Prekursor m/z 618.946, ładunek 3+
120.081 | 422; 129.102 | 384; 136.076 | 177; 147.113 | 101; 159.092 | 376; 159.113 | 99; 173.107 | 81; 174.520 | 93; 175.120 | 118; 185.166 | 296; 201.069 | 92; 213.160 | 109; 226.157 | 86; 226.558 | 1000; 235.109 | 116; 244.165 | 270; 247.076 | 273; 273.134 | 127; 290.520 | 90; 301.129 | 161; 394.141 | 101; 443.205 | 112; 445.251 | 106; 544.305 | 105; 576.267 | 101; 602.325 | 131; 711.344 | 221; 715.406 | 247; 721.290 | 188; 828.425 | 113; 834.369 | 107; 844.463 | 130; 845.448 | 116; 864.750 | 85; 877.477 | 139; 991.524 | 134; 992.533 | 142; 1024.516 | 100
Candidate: HYAAYDLENWM(+15.99)GNVR (prob. 0.90)
Elemental formula: C82H115N23O25S
Monoisotopic mass: 1853.8155 Da
Explained intensity: 21%
Bond coverage: 6 of 14
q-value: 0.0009
Observed mass: 1853.816 Da
Residues the ladder does not order: H1-Y2, Y5-D6, E8-M11, G12-V14
Annotation:
ion	m/z
imm Y	136.076
imm W	159.092
y1	175.120
a2	273.134
b2	301.129
b4	443.205
y4	445.251
b6	721.290
b7	834.369
Probably mixed in: MDFEINNINK, charge 2, m/z 619.30; its peaks: y1 147.113, b2 247.076, b3 394.141, y5 602.325, y6 715.406, y8 991.524

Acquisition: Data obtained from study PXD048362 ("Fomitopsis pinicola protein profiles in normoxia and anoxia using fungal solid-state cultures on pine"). The sample was prepared from Fomitopsis pinicola. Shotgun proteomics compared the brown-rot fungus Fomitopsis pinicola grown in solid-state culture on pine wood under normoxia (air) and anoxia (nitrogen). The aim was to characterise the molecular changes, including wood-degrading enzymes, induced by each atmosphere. Digestion enzyme: trypsin. Source instrument: Orbitrap Exploris 480.